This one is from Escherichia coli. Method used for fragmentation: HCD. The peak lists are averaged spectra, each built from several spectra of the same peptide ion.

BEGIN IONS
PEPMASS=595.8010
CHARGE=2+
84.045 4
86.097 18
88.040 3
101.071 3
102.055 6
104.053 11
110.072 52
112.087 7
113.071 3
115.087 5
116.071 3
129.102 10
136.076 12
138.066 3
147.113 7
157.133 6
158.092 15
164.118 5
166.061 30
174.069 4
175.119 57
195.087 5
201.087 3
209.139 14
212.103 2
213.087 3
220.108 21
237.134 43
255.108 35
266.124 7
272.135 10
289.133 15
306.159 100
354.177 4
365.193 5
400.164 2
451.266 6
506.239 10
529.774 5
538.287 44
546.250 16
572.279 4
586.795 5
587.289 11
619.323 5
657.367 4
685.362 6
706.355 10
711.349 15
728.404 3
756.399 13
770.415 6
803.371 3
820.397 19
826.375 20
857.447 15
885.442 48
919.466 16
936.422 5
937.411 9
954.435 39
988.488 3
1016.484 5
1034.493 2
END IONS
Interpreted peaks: 175.119 [y1], 306.159 [y2], 506.239 [y4], 619.323 [y5], 706.355 [y6], 820.397 [y7], 919.466 [y8], 538.287 [y9^2], 272.135 [b2], 572.279 [b5], 685.362 [b6], 756.399 [b7], 885.442 [b8], 1016.484 [b9], 158.092 [y1-17], 289.133 [y2-17], 803.371 [y7-17], 529.774 [y9-17^2], 255.108 [b2-17], 354.177 [b3-17], 88.040 [a1], 657.367 [a6], 728.404 [a7], 857.447 [a8], 988.488 [a9], 586.795 [p-18^2], 587.289 [p-17^2], 201.087 [int(AE)], 84.045 [imm E-18], 86.097 [imm L/I], 102.055 [imm E], 104.053 [imm M], 112.087 [imm R-17]
Proposed peptide: DRVNSIAEMR (near certain)
Calculated mass: 1189.5874 Da; Intensity explained: 59%; Taxon: Escherichia coli